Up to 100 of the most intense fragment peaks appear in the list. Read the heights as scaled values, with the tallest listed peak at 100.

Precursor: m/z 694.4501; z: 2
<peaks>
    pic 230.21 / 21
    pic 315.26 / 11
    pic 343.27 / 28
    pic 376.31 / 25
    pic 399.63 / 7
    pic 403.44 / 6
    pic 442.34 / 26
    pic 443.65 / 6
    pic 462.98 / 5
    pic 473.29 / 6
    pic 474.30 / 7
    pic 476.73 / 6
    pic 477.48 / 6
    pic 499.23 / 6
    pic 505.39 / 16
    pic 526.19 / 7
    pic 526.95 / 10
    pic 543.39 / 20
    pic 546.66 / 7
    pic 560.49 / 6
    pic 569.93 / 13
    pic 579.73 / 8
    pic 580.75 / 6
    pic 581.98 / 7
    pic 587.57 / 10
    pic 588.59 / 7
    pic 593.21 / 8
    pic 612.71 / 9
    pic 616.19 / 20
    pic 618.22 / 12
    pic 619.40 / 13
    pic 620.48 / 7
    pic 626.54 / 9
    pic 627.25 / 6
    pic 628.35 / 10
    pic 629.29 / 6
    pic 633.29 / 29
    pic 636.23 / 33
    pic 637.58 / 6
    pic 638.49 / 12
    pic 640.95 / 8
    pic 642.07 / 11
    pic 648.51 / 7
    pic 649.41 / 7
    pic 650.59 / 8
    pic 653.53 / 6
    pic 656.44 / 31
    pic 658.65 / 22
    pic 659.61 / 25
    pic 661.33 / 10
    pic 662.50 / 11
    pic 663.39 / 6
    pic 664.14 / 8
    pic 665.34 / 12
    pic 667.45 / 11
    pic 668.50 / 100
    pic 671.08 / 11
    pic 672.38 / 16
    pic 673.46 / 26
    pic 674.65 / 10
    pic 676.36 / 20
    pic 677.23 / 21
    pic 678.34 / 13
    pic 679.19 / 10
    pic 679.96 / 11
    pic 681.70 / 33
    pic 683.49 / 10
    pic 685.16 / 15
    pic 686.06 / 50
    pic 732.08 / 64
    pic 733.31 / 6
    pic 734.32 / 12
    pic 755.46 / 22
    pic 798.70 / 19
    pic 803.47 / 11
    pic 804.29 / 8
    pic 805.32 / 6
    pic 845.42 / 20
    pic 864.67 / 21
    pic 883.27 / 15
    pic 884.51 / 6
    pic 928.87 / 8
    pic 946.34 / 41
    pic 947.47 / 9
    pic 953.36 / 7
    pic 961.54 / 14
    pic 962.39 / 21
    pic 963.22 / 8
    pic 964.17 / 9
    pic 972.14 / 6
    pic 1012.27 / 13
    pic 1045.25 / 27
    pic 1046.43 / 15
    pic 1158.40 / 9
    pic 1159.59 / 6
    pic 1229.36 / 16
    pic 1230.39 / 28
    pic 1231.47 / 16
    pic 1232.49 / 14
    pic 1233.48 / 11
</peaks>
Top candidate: [+229.1629]-LVTLVQEK[+229.1629]
Confidence: very strong
Calculated mass: 1386.8852 Da; Matched intensity: 23%; Bonds covered: 7 of 7; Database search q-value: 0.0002; Order taken from the database: none
Explained peaks: [(315.26, "a1+"), (343.27, "b1+"), (376.31, "y1+"), (442.34, "b2+"), (505.39, "y2+"), (543.39, "b3+"), (633.29, "y3+"), (656.44, "b4+"), (732.08, "y4+"), (755.46, "b5+"), (845.42, "y5+"), (946.34, "y6+"), (947.47, "y6+ M+1")]

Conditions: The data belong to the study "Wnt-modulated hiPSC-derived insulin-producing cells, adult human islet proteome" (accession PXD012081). The sample material stems from Homo sapiens. The protease used was trypsin. MS instrument: Orbitrap Fusion | fragmentation: CID. Fragment masses are of low resolution, good to about 0.5 m/z.